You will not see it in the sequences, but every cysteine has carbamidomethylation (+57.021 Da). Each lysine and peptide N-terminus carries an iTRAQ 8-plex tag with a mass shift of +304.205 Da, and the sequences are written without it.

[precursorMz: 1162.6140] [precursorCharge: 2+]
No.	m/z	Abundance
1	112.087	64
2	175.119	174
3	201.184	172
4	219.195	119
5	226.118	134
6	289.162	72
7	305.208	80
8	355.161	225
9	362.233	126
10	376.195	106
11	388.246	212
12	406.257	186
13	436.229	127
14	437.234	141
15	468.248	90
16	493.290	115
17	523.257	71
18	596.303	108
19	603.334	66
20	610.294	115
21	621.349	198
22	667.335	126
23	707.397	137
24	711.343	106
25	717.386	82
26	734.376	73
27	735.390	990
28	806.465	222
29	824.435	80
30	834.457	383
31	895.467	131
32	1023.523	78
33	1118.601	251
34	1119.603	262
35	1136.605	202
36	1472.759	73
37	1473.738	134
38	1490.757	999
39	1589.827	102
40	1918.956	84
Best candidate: TSQNVPQELQALTSFSGGR
Certainty: 0.99
Modified residues: only the fixed ones
Elemental formula: C92[13C]7H162N29[15N]O34
Calculated mass: 2323.2075 Da
Precursor mass error: +2.6 ppm
Share of listed intensity explained: 84%
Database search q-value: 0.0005
Protein: RNA helicase (PHATRDRAFT_17862, B7FQS8)
Position in protein: 499-517
Interpreted peaks: immonium R-NH3 112.087, y1 175.119, int. PQ 226.118, y3 289.162, int. PQE 355.161, y4 376.195, b1 406.257, int. PQEL 468.248, b2 493.290, y5 523.257, int. PQELQ 596.303, b3-H2O 603.334, y6 610.294, b3 621.349, a4 707.397, y7 711.343, b4-H2O 717.386, b4 735.390, a5 806.465, y8 824.435, b5 834.457, y9 895.467, y10 1023.523, y11-H2O 1118.601, y11-H2O isotope 1119.603, y11 1136.605, y14-H2O 1472.759, y14-NH3 1473.738, y14 1490.757, y15 1589.827, y18 1918.956

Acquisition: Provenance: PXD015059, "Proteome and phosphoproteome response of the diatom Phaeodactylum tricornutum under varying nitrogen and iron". Species sampled: Phaeodactylum tricornutum. Sample conditions: material: cells. Proteins were digested with trypsin. MS/MS acquired on LTQ Orbitrap Velos.